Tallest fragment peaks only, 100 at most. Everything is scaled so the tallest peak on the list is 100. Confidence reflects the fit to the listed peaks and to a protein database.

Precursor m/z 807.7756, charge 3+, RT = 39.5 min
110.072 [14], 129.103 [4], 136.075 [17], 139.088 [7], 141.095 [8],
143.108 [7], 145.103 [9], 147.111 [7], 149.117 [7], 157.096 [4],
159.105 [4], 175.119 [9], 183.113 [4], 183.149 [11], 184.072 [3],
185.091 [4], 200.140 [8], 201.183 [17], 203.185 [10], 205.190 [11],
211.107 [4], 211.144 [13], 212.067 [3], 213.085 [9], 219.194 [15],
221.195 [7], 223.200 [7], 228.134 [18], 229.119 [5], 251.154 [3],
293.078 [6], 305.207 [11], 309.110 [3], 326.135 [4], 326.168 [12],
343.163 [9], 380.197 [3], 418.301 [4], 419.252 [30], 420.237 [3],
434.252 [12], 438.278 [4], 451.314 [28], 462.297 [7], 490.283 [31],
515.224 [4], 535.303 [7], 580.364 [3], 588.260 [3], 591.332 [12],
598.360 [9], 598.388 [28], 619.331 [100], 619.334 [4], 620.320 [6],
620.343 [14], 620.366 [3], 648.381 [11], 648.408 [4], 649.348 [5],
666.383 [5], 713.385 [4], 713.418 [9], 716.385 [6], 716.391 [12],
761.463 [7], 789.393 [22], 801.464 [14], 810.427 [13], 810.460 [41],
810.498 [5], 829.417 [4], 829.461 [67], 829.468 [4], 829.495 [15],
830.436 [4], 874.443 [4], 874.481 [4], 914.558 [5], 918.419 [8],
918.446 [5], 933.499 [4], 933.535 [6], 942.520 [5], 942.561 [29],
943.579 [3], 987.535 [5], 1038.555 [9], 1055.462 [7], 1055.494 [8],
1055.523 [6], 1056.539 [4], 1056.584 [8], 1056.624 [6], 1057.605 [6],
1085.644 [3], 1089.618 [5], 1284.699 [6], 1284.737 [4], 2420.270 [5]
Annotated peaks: 419.252 -> b_1, 451.314 -> y_1, 462.297 -> a_2, 490.283 -> b_2, 591.332 -> a_3, 598.388 -> y_2, 619.334 -> b_3, 666.383 -> internal-PLINLD, 713.418 -> y_3, 716.385 -> b_4, 810.460 -> y_4, 829.468 -> b_5, 914.558 -> a_6, 942.561 -> b_6, 1038.555 -> y_6, 1056.584 -> b_7, 1284.699 -> b_9
First choice: [iTRAQ8plex]-NAEPLINLDVNNPDFK[iTRAQ8plex]
Confidence: 99%
Elemental formula: C94[13C]14H173N27[15N]2O33 | Calculated mass: 2420.3161 Da | Precursor error: -4.6 ppm | Bonds covered: 13 of 15 | From protein: RNA transcription, translation and transport factor protein (RTRAF, A0ABI7WF55) | Position in protein: 116-131

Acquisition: The sample analysed here came from Felis catus. Protease: trypsin. Spectrometer: TripleTOF 5600.